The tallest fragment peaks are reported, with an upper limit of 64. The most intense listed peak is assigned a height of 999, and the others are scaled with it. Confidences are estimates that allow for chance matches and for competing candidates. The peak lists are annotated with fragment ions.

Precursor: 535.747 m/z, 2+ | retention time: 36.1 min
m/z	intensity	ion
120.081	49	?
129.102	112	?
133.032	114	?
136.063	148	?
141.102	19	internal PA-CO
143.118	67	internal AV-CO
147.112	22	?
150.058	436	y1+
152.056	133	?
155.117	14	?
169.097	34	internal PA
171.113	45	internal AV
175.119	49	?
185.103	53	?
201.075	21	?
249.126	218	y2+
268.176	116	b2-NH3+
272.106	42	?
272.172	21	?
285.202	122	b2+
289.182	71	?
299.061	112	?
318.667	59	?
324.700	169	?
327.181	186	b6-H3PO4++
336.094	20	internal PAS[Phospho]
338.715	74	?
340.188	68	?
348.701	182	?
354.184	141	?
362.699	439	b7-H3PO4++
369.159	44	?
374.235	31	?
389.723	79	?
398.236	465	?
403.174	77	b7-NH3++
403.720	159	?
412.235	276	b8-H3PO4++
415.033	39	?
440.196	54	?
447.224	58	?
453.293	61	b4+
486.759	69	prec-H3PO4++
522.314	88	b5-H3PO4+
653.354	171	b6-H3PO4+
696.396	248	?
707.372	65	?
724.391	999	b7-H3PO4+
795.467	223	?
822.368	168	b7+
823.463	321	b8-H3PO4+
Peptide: KRPAS[Phospho]MAVM, probability 99%
Modifications: phosphorylation on S5
Molecular formula: C41H76N13O14PS2
Calculated monoisotopic mass: 1069.4814 Da
Cleavages seen: 4 of 8
Organism: Homo sapiens
Peptide ends: one end was not made by the enzyme
Order taken from the database: K1-R2, P3-A4, S5-A7

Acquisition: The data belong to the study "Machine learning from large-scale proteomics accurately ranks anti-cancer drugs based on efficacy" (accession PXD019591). The sample analysed here came from Homo sapiens. Recorded for this sample: material: cancer cell line. Protease for the digest: trypsin. Instrument for these spectra: Q Exactive Plus.